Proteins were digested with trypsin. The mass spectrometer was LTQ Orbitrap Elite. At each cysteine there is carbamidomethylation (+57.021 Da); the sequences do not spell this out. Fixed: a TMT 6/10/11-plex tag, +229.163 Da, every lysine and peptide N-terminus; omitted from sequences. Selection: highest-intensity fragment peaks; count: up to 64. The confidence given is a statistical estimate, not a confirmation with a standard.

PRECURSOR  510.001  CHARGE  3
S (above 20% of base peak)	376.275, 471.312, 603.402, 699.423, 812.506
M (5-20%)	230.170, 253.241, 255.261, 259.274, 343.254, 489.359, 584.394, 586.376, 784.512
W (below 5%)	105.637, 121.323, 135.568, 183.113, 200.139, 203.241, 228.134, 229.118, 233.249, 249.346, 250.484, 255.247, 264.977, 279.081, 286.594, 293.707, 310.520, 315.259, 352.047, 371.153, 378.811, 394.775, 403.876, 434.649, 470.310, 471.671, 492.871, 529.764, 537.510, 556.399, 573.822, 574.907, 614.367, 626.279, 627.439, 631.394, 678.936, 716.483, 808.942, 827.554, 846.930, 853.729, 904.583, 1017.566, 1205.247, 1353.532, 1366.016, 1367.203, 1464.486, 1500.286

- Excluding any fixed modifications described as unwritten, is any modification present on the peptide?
  No modifications to list.

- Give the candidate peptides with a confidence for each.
  IQIDLINLK [99%]

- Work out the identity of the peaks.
  y1 = 376.275, y2 = 489.359, y3 = 603.402, y4 = 716.483, b1 = 343.254, b2 = 471.312, b3 = 584.394, b4 = 699.423, b5 = 812.506, y3-NH3 = 586.376, a1 = 315.259, a3 = 556.399, a5 = 784.512, internal IN-CO = 200.139, internal IN = 228.134, internal ID = 229.118, cleaved tag = 230.170